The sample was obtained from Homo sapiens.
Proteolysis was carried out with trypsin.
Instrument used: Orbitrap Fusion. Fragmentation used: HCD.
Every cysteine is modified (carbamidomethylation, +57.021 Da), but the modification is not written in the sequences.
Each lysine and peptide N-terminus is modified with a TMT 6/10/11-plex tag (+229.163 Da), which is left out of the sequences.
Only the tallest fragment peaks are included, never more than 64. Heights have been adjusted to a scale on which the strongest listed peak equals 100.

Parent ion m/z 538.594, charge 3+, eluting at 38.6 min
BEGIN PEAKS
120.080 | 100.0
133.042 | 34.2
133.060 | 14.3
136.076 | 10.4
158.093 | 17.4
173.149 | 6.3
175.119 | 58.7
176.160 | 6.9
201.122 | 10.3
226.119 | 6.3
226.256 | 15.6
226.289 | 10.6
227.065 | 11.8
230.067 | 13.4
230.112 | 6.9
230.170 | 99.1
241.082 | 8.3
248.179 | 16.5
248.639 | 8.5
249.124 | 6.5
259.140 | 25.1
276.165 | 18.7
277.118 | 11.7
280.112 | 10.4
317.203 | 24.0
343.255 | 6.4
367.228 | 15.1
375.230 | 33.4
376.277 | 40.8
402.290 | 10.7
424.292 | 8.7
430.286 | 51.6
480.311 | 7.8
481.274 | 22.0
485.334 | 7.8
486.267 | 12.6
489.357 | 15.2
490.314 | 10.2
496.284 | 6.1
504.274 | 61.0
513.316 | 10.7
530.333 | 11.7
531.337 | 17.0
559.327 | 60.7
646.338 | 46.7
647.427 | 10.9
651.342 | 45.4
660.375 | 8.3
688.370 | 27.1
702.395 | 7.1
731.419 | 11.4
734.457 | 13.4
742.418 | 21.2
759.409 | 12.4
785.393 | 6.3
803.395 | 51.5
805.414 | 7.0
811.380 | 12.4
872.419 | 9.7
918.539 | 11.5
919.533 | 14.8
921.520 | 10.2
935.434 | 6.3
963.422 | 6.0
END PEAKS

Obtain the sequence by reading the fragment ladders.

At charge 3+, a precursor m/z of 538.594 gives a neutral mass of 1612.760 Da.

The y ladder begins at 19.018 (water plus a proton) and is read from the C-terminus:
y1 175.119: +156.101 = R
y2 276.165: +101.046 = T
y3 375.230: +99.065 = V
y4 504.274: +129.044 = E
y5 651.342: +147.068 = F
y6 811.380: +160.038 = C(+57.02)
Difference between MH+ and the last y ion: 802.39 = residues not identified by this step

Take a proton (1.007) as the start and read the b series from the N-terminus:
b1 317.203: +316.196 = S with the terminal +229.16
b2 430.286: +113.083 = L/I
b3 559.327: +129.041 = E
b4 688.370: +129.043 = E
b5 803.395: +115.025 = D
b6 963.422: +160.027 = C(+57.02)

Peptide matched to the spectrum: SLEEDCFEVTR, computed mass 1612.761 Da. The ladders do not distinguish L from I.

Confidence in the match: 0.99
Fragment ions: 120.080 imm. F, 133.042 imm. C(cam), 158.093 y1-NH3, 175.119 y1, 201.122 internal VT, 230.170 cleaved tag, 249.124 internal FE-CO, 259.140 y2-NH3, 276.165 y2, 277.118 internal FE, 317.203 b1, 375.230 y3, 402.290 a2, 430.286 b2, 486.267 y4-H2O, 504.274 y4, 531.337 a3, 559.327 b3, 651.342 y5, 660.375 a4, 688.370 b4, 785.393 b5-H2O, 803.395 b5, 811.380 y6, 935.434 a6, 963.422 b6